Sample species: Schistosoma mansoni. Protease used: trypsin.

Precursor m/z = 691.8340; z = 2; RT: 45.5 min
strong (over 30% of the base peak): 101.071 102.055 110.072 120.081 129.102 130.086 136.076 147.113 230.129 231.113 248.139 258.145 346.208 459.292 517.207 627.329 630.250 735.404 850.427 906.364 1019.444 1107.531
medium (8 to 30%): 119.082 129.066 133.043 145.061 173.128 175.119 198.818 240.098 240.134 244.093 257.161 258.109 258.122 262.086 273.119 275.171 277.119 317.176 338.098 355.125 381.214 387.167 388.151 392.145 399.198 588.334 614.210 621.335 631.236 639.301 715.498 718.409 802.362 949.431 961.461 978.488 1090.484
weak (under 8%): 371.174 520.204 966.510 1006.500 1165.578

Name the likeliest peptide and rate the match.
QFEQDFEIAQK (very strong)

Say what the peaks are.
a1 (101.071); immonium E (102.055); immonium F (120.081); y1-H2O (129.102); y1-NH3 (130.086); y1 (147.113); int EQ-H2O (240.098); int QD (244.093); a2 (248.139); y2-H2O (257.161); int EQ (258.109); b2-H2O (258.122); y2-NH3 (258.145); y2 (275.171); int FE (277.119); y3 (346.208); b3-H2O (387.167); b3-NH3 (388.151); int DFE (392.145); y4 (459.292); int FEQD (520.204); y5 (588.334); b5-H2O (630.250); b5-NH3 (631.236); y6 (735.404); y7 (850.427); b7-H2O (906.364); y8-NH3 (961.461); y8 (978.488); b8-H2O (1019.444); b9-H2O (1090.484); y9 (1107.531)
Likely interfering peptide: SGQC(+57.02)FYEEFSK (2+), giving b2 (145.061); b3 (273.119); y3 (381.214); y5 (639.301); y6 (802.362); y7 (949.431)